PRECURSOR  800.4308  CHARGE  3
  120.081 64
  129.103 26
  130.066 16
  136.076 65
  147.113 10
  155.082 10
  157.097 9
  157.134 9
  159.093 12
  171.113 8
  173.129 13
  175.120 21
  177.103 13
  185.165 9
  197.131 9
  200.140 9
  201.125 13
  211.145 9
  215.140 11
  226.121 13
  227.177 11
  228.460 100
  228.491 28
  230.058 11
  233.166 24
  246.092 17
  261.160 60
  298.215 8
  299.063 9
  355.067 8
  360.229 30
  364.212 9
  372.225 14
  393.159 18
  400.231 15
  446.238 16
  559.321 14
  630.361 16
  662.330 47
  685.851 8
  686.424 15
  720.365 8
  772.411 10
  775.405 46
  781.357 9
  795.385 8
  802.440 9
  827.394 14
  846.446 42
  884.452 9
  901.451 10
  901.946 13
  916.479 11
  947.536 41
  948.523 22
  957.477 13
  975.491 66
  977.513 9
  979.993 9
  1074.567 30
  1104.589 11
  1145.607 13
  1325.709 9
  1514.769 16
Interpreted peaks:
446.238 y4+
559.321 y5+
662.330 y6+
775.405 y7+
846.446 y8+
975.491 y9+
1074.567 y10+
1145.607 y11+
1514.769 y15+
261.160 b2+
360.229 b3+
686.424 b7+
1325.709 b14+
157.097 y2-H2O+
957.477 y9-H2O+
720.365 y14-H2O++
1104.589 b22-NH3++
233.166 a2+
155.082 int GP
171.113 int IG
120.081 imm F
Interpretation: LFVIGGVAQGPSQAVEALCLRDGV
Assignment confidence: very strong, 99%
Could also be: none
Elemental formula: C106H175N29O32S | Monoisotopic mass: 2398.2679 Da | Mass error: +1.1 ppm | Bond coverage: 12 of 23 | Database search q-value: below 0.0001 | Measured neutral mass: 2398.271 Da

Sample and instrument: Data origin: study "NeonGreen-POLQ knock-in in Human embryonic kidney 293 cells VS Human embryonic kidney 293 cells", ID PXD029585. Sample species: Homo sapiens. Conditions of this sample: strain: HEK-293T; material: nuclear extract; extract: mNeonGreen-Trap immunoprecipitation. Proteins were subjected to digestion with trypsin. The measurements used Orbitrap Exploris 480 as the mass spectrometer and HCD for fragmentation.